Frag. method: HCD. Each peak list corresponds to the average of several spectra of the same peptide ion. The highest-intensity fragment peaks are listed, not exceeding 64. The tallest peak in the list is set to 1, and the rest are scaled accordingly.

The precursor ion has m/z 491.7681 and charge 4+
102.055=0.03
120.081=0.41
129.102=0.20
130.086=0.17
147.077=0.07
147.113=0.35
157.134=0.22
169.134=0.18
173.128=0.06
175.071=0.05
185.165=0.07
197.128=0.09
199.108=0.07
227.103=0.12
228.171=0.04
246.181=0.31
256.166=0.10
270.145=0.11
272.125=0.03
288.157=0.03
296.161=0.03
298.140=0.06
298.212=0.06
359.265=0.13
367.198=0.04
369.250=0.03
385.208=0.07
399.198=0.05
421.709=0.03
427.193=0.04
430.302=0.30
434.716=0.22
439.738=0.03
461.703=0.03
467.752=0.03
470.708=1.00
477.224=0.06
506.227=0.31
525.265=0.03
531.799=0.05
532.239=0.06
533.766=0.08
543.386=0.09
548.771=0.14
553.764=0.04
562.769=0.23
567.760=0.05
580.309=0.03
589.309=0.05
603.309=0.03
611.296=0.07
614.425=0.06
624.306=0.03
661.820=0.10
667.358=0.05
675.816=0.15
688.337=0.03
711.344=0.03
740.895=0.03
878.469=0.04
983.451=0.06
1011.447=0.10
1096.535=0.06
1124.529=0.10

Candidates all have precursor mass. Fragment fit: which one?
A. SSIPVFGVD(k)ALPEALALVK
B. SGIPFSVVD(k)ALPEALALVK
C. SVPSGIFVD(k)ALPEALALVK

The answer is A.

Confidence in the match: very high, 99%
Peaks accounted for: Imm-E at 102.055 | Imm-F at 120.081 | y(1)-18 at 129.102 | y(1)-17 at 130.086 | a(2) at 147.077 | y(1) at 147.113 | b(2) at 175.071 | y(2)-18 at 228.171 | y(2) at 246.181 | internal-ALA at 256.166 | b(3)-18 at 270.145 | b(3) at 288.157 | internal-PEA at 298.140 | internal-LAL at 298.212 | y(3) at 359.265 | b(4)-18 at 367.198 | internal-ALAL at 369.250 | b(4) at 385.208 | y(4) at 430.302 | y(5) at 543.386 | y(11)-18^2 at 580.309 | y(6) at 614.425 | y(13)^2 at 667.358 | y(14)^2 at 740.895 | a(10) at 983.451 | b(10) at 1011.447 | a(11) at 1096.535 | b(11) at 1124.529